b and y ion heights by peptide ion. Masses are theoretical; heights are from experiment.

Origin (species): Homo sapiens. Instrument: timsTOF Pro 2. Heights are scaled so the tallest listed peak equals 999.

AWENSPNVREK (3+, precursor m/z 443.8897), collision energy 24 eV
(258.124,354) (b2),
(371.714,393) (y6++),
(415.230,332) (y7++),
(432.257,309) (y3),
(472.251,338) (y8++),
(527.757,403) (b9++),
(531.325,187) (y4),
(536.773,999) (y9++),
(592.278,322) (b10++),
(629.812,261) (y10++),
(645.368,226) (y5),
(742.421,322) (y6),
(829.453,767) (y7),
(943.496,210) (y8)

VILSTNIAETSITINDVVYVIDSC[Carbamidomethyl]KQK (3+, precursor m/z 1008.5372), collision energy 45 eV
(213.160,322) (b2),
(326.244,383) (b3),
(413.276,697) (b4),
(489.258,530) (y8++),
(514.324,330) (b5),
(563.297,420) (y4),
(570.790,546) (y9++),
(620.324,493) (y10++),
(628.366,787) (b6),
(650.329,290) (y5),
(669.858,253) (y11++),
(741.451,599) (b7),
(765.356,245) (y6),
(784.393,510) (y13++),
(812.488,436) (b8),
(878.440,45) (y7),
(891.459,306) (y15++),
(941.530,387) (b9),
(948.001,379) (y16++),
(977.508,408) (y8),
(991.517,424) (y17++),
(1042.041,400) (y18++),
(1042.578,485) (b10),
(1106.562,318) (y19++),
(1129.610,208) (b11),
(1140.572,273) (y9),
(1142.080,999) (y20++),
(1198.623,408) (y21++),
(1239.640,420) (y10),
(1242.694,408) (b12),
(1255.644,110) (y22++),
(1306.168,347) (y23++),
(1349.684,371) (y24++),
(1406.226,200) (y25++),
(1453.736,567) (y12),
(1567.778,257) (y13),
(1680.863,261) (y14)

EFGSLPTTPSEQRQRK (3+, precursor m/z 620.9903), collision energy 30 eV
(277.118,61) (b2),
(334.140,133) (b3),
(514.783,148) (y8++),
(534.256,105) (b5),
(565.307,180) (y9++),
(615.831,133) (y10++),
(631.309,88) (b6),
(664.357,999) (y11++),
(715.432,145) (y5),
(720.900,184) (y12++),
(764.416,133) (y13++),
(792.926,150) (y14++)

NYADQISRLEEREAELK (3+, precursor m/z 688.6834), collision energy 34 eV
(260.197,198) (y2),
(278.114,539) (b2),
(349.151,206) (b3),
(389.239,389) (y3),
(437.735,444) (y7++),
(460.277,400) (y4),
(464.178,365) (b4),
(636.849,531) (y10++),
(680.365,321) (y11++),
(738.365,464) (b12++),
(800.936,404) (y13++),
(802.887,285) (b13++),
(838.405,460) (b14++),
(858.450,824) (y14++),
(874.463,642) (y7),
(893.968,999) (y15++),
(902.927,694) (b15++),
(959.469,353) (b16++),
(975.500,404) (y16++),
(1003.505,214) (y8),
(1116.589,234) (y9),
(1190.580,254) (b10),
(1319.623,194) (b11)

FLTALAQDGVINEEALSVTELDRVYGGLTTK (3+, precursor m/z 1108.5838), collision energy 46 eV
(261.160,519) (b2),
(362.207,590) (b3),
(433.245,540) (b4),
(519.314,701) (y5),
(546.329,999) (b5),
(617.366,298) (b6),
(745.424,570) (b7),
(860.451,348) (b8),
(876.481,76) (y16++),
(911.999,671) (y17++),
(994.568,121) (y9),
(1016.541,323) (b10),
(1098.063,883) (y20++),
(1109.595,626) (y10),
(1129.625,318) (b11),
(1154.605,434) (y21++),
(1204.139,399) (y22++),
(1232.650,424) (y23++),
(1290.164,419) (y24++),
(1354.193,399) (y25++),
(1372.711,298) (b13),
(1389.711,237) (y26++),
(1446.253,328) (y27++),
(1532.296,343) (y29++),
(1685.875,136) (b16)

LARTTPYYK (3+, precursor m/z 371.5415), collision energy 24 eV
(285.650,350) (y4++),
(310.176,723) (y2),
(442.277,434) (b4),
(464.748,412) (y7++),
(473.239,390) (y3),
(500.267,605) (y8++),
(543.325,951) (b5),
(570.292,999) (y4),
(640.378,315) (b6)

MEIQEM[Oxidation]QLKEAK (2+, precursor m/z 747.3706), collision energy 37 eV
(261.090,834) (b2),
(347.193,806) (y3),
(374.174,82) (b3),
(475.287,706) (y4),
(588.372,596) (y5),
(778.311,192) (b6),
(863.466,779) (y7),
(906.370,532) (b7),
(992.508,999) (y8),
(1019.454,605) (b8),
(1120.567,614) (y9),
(1347.628,715) (b11)

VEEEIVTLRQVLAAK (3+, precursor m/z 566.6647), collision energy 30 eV
(229.118,253) (b2),
(289.187,217) (y3),
(358.161,210) (b3),
(393.253,375) (y7++),
(402.271,174) (y4),
(487.203,118) (b4),
(500.319,251) (y9++),
(549.853,285) (y10++),
(600.288,199) (b5),
(606.395,285) (y11++),
(629.398,79) (y6),
(670.917,206) (y12++),
(735.438,999) (y13++),
(799.959,819) (y14++),
(898.583,21) (y8),
(913.488,210) (b8),
(999.631,178) (y9),
(1069.589,92) (b9),
(1098.699,24) (y10),
(1197.647,152) (b10)

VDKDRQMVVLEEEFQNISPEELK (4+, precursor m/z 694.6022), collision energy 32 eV
(389.239,283) (y3),
(486.750,341) (b8++),
(518.282,381) (y4),
(529.280,335) (y9++),
(536.284,301) (b9++),
(592.826,526) (b10++),
(602.814,292) (y10++),
(615.335,212) (y5),
(657.348,274) (b11++),
(702.367,999) (y6),
(721.869,584) (b12++),
(742.384,227) (b6),
(786.390,486) (b13++),
(815.451,163) (y7),
(859.925,397) (b14++),
(873.425,323) (b7),
(923.954,332) (b15++),
(929.494,378) (y8),
(972.493,283) (b8),
(980.975,341) (b16++),
(1057.552,310) (y9),
(1071.562,166) (b9),
(1184.646,197) (b10),
(1204.621,200) (y10),
(1258.602,77) (b21++),
(1313.688,129) (b11)